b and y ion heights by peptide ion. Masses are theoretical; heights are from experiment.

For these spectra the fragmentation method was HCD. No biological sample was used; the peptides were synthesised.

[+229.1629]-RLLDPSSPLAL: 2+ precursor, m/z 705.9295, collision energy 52
132.10 21 [y1],
203.14 12 [y2],
386.27 50 [b1],
412.76 14 [b5^2],
413.28 5 [y4],
456.28 10 [b6^2],
499.36 17 [b2],
499.80 2 [b7^2],
612.44 24 [b3],
727.47 100 [b4],
911.55 2 [b6]

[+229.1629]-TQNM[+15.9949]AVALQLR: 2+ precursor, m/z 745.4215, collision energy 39
175.12 100 [y1],
288.20 16 [y2],
331.22 60 [b1],
416.26 10 [y3],
459.28 38 [b2],
529.35 9 [y4],
573.32 37 [b3],
600.38 24 [y5],
699.45 16 [y6],
720.35 9 [b4],
770.49 41 [y7],
791.39 16 [b5],
890.46 9 [b6],
961.50 10 [b7],
1031.57 4 [y9],
1074.58 3 [b8]

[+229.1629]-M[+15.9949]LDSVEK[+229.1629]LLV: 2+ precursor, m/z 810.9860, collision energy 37
231.17 15 [y2],
377.21 45 [b1],
490.29 8 [b2],
605.32 42 [b3],
639.36 36 [b7^2],
695.90 64 [b8^2],
701.51 51 [y4],
752.45 43 [b9^2],
791.42 11 [b5],
830.55 43 [y5],
920.46 9 [b6],
929.62 23 [y6],
1016.66 100 [y7],
1131.68 38 [y8],
1244.77 34 [y9]

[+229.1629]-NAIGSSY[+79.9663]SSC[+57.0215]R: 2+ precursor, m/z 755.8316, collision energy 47
175.12 57 [y1],
335.15 19 [y2],
344.21 100 [b1],
415.25 77 [b2],
422.18 11 [y3],
509.21 7 [y4],
528.33 27 [b3],
585.36 18 [b4],
672.39 17 [b5],
752.24 3 [y5],
759.42 9 [b6],
983.33 7 [y8],
1167.45 2 [y10]

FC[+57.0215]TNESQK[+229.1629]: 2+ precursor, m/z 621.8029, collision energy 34
308.11 46 [b2],
376.28 55 [y1],
504.33 39 [y2],
591.37 100 [y3],
720.41 36 [y4],
834.45 39 [y5],
935.50 73 [y6]

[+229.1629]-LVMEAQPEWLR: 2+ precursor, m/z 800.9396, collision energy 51
175.12 77 [y1],
288.20 11 [y2],
343.25 100 [b1],
442.32 73 [b2],
474.28 13 [y3],
573.36 45 [b3],
603.32 1 [y4],
700.38 8 [y5],
702.41 61 [b4],
773.44 15 [b5],
899.47 3 [y7],
901.50 6 [b6],
1028.52 1 [y8]

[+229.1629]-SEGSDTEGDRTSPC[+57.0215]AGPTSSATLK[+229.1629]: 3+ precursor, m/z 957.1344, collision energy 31
317.20 11 [b1],
376.28 33 [y1],
418.26 4 [y6^2],
446.24 22 [b2],
489.36 12 [y2],
590.30 3 [b4],
590.41 14 [y3],
632.29 12 [b10^2],
661.44 8 [y4],
682.81 7 [b11^2],
705.33 71 [b5],
709.88 14 [y12^2],
726.33 16 [b12^2],
748.48 14 [y5],
753.40 3 [y13^2],
806.37 4 [b6],
835.51 8 [y6],
854.87 9 [b14^2],
881.97 100 [y15^2],
890.39 17 [b15^2],
918.90 13 [b16^2],
935.42 24 [b7],
939.48 4 [y16^2],
967.99 46 [y17^2],
1017.95 6 [b18^2],
1032.52 7 [y18^2],
1033.61 14 [y8],
1061.46 9 [b19^2],
1083.04 96 [y19^2],
1090.63 19 [y9],
1104.98 7 [b20^2],
1107.46 55 [b9],
1140.50 15 [b21^2],
1161.67 10 [y10],
1184.07 6 [y21^2],
1191.02 22 [b22^2],
1212.58 32 [y22^2],
1247.56 22 [b23^2],
1277.10 15 [y23^2],
1321.70 5 [y11],
1418.75 14 [y12],
1505.78 4 [y13],
1606.83 4 [y14]